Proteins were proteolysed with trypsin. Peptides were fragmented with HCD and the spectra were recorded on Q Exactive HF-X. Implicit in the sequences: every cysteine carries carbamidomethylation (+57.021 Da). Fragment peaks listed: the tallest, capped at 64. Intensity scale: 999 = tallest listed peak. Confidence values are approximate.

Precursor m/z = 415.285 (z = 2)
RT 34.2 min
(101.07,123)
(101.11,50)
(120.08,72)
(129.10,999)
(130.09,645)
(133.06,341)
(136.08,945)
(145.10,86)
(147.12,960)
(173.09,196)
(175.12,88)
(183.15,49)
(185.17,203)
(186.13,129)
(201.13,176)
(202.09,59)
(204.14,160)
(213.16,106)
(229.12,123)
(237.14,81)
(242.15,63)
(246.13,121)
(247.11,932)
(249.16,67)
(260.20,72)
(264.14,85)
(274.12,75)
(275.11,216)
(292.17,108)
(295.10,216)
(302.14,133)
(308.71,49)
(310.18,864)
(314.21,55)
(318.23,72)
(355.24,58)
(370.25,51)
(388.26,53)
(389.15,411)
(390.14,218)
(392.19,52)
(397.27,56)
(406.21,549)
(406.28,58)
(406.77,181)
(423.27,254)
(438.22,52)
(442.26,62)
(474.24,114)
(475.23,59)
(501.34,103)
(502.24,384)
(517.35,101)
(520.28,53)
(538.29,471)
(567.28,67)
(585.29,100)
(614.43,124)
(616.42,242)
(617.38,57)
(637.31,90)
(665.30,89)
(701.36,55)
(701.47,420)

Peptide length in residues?
A total of 7 residues.

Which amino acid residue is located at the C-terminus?
The residue is lysine (K).

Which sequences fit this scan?
KSLIQIK (prob. 0.99)

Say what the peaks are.
imm Q: 101.07
a1: 101.11
y1-H2O: 129.10
y1-NH3: 130.09
y1: 147.12
y2: 260.20
SLI internal: 314.21
LIQ internal: 355.24
y3-H2O: 370.25
y3: 388.26
prec-H2O 2+: 406.28
prec-NH3 2+: 406.77
y4: 501.34
y5: 614.43
y6: 701.47